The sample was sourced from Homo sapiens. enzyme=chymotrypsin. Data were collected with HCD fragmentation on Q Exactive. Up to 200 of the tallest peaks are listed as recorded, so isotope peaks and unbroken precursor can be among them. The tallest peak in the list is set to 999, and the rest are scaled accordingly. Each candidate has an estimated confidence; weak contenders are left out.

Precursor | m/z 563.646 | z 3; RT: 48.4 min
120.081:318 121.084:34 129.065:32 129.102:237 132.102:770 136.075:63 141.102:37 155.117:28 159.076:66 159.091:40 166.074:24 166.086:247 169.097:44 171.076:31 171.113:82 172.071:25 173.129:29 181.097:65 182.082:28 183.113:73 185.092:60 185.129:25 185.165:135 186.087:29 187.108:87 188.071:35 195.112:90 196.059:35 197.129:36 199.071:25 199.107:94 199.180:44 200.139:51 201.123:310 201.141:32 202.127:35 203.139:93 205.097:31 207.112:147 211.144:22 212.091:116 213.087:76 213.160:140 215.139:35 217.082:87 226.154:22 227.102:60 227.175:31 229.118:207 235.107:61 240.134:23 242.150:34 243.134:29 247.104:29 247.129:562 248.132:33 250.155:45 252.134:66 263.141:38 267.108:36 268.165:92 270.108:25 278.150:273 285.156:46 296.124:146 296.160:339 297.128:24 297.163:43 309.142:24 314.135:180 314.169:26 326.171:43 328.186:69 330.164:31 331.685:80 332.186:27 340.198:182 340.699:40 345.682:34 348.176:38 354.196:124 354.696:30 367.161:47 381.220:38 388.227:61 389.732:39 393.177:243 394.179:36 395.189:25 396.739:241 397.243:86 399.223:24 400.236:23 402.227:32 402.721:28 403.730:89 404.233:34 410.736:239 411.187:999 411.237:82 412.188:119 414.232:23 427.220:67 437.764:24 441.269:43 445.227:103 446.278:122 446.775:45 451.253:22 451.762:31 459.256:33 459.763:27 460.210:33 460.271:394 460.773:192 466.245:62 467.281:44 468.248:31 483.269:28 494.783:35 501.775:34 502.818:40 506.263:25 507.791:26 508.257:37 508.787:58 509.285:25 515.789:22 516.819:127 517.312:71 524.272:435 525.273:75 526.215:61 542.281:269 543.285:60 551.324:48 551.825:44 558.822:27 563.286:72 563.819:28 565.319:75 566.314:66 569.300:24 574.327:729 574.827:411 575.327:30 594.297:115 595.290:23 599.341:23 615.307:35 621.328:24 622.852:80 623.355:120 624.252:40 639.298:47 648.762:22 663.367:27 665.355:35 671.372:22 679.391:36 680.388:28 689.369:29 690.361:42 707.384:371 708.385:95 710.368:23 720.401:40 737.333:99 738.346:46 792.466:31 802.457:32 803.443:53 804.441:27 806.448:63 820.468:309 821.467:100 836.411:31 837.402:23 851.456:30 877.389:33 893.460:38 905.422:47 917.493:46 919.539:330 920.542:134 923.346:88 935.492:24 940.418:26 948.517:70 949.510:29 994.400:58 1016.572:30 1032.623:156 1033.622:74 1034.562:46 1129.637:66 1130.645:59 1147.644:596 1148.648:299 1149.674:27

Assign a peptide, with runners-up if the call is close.
AKHEQILVLDPPTDL
Conf.: 99%

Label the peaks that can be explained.
- 132.102: y1
- 171.113: internal PT-CO
- 181.097: internal PT-H2O
- 183.113: b2-NH3
- 185.092: internal DP-CO
- 185.165: internal LV-CO
- 195.112: internal PP
- 199.071: internal TD-H2O
- 199.107: internal PT
- 199.180: internal IL-CO
- 200.139: b2
- 213.087: internal DP
- 213.160: internal LV
- 217.082: internal TD
- 227.175: internal IL
- 229.118: y2-H2O
- 242.150: internal QI
- 247.129: y2
- 248.132: y2 13C
- 267.108: internal HE
- 278.150: internal PPT-H2O
- 296.124: internal PTD-H2O
- 296.160: internal PPT
- 297.128: internal PTD-H2O 13C
- 297.163: internal PPT 13C
- 314.135: internal PTD
- 326.171: internal LDP
- 328.186: internal VLD
- 330.164: y3-H2O
- 345.682: b6-NH3²⁺
- 348.176: y3
- 354.196: b6²⁺
- 354.696: b6²⁺ 13C
- 402.227: b7-NH3²⁺
- 410.736: b7²⁺
- 411.187: internal DPPT
- 411.237: b7²⁺ 13C
- 412.188: internal DPPT 13C
- 427.220: y4-H2O
- 441.269: internal LVLD
- 445.227: y4
- 451.762: b8-NH3²⁺
- 460.271: b8²⁺
- 460.773: b8²⁺ 13C
- 466.245: b4
- 516.819: b9²⁺
- 524.272: y5-H2O
- 525.273: y5-H2O 13C
- 542.281: y5
- 543.285: y5 13C
- 565.319: b10-H2O²⁺
- 574.327: b10²⁺
- 574.827: b10²⁺ 13C
- 575.327: b10²⁺ 13C2
- 594.297: b5
- 622.852: b11²⁺
- 623.355: b11²⁺ 13C
- 639.298: y6-H2O
- 671.372: b12²⁺
- 679.391: a6
- 689.369: b6-H2O
- 690.361: b6-NH3
- 707.384: b6
- 708.385: b6 13C
- 802.457: b7-H2O
- 803.443: b7-NH3
- 804.441: b7-NH3 13C
- 820.468: b7
- 821.467: b7 13C
- 851.456: y8-H2O
- 919.539: b8
- 920.542: b8 13C
- 1032.623: b9
- 1033.622: b9 13C
- 1129.637: b10-H2O
- 1130.645: b10-H2O 13C
- 1147.644: b10
- 1148.648: b10 13C